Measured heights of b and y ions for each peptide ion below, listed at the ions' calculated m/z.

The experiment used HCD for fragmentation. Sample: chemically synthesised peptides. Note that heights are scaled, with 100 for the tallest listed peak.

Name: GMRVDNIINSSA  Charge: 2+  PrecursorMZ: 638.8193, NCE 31
177.0870	24	y2
264.1190	12	y3
337.1580	1	b6²⁺
345.1703	4	b3
378.1619	8	y4
393.7000	9	b7²⁺
444.2387	2	b4
450.2420	4	b8²⁺
491.2460	2	y5
507.2635	2	b9²⁺
550.7795	6	b10²⁺
559.2657	12	b5
673.3086	30	b6
786.3927	100	b7
899.4767	83	b8
1013.5197	35	b9
1100.5518	11	b10

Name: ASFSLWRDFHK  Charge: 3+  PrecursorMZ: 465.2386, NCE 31
147.1128	30	y1
159.0764	36	b2
284.1717	16	y2
431.2401	20	y3
444.7274	9	y6²⁺
501.2694	17	y7²⁺
544.7855	79	y8²⁺
618.3196	100	y9²⁺
661.8356	85	y10²⁺
702.3682	6	y5
888.4475	10	y6
1088.5636	5	y8

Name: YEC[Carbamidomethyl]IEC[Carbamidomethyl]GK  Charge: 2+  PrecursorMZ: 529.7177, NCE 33
147.1128	24	y1
204.1343	13	y2
247.1074	3	y4²⁺
293.1132	36	b2
364.1649	49	y3
383.6648	12	y6²⁺
453.1439	13	b3
493.2075	45	y4
606.2916	35	y5
766.3222	100	y6
895.3648	33	y7

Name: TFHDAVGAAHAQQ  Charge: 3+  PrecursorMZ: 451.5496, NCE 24
147.0764	76	y1
249.1234	5	b2
251.1082	4	b4²⁺
275.1350	3	y2
286.6268	25	b5²⁺
313.1562	21	y6²⁺
336.1610	18	b6²⁺
341.6670	20	y7²⁺
346.1721	3	y3
364.6718	4	b7²⁺
386.1823	23	b3
400.1903	2	b8²⁺
435.7089	1	b9²⁺
483.2310	6	y4
484.2332	1	y10²⁺
501.2092	20	b4
504.2383	22	b10²⁺
539.7569	34	b11²⁺
552.7627	5	y11²⁺
554.2681	21	y5
572.2463	100	b5
603.7861	79	b12²⁺
625.3052	10	y6
626.2969	4	y12²⁺
671.3148	27	b6
682.3267	57	y7
728.3362	13	b7
781.3951	1	y8
799.3734	3	b8
852.4323	1	y9
870.4105	4	b9
967.4592	1	y10
1007.4694	1	b10
1078.5065	1	b11